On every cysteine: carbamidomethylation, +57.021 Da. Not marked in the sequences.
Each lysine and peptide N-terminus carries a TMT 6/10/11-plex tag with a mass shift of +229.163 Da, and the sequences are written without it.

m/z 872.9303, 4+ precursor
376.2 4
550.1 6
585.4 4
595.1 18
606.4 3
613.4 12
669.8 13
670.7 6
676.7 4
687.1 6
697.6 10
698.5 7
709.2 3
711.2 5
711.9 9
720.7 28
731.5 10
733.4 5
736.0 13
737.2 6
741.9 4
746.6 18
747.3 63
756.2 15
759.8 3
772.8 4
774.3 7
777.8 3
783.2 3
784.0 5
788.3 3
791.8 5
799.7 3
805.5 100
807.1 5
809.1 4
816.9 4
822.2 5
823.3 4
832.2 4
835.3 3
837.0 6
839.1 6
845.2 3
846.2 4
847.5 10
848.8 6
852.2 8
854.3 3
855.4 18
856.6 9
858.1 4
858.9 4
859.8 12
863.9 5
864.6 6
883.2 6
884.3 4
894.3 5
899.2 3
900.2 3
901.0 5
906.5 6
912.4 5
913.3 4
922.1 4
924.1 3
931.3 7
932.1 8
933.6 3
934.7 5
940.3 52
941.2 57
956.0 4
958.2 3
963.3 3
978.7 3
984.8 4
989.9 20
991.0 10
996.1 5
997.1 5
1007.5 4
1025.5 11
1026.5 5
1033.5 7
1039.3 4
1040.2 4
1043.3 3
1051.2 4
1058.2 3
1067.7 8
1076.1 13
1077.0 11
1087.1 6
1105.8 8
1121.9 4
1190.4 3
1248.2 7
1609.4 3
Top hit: EFDYVINDLTAVPISTSPEEDSTWDFLR
Match probability: 99%
Alternative assignments: n/a
Modifications: only the fixed ones; Molecular formula: C155[13C]4H235N34[15N]O53; Monoisotopic mass: 3487.6874 Da; Share of listed intensity explained: 27%; Source protein: Spermine synthase (Sms, P97355); Location: 269-296; Taxon: Mus musculus; Precursor neutral mass: 3487.692 Da
Peaks accounted for:
y14^2+	835.3
y16^2+ +PI	940.3
y17^2+ +V	989.9
y18^2+ +A	1025.5
y19^2+ +T	1076.1
b8^2+	613.4
b9^2+ +L	669.8
b12^2+ +TAV	805.5
a5	855.4

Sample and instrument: This one is from Mus musculus. Proteolysis was carried out with trypsin. Fragment ions were generated by CID. Fragments were measured at unit resolution, so match them within 0.5 m/z.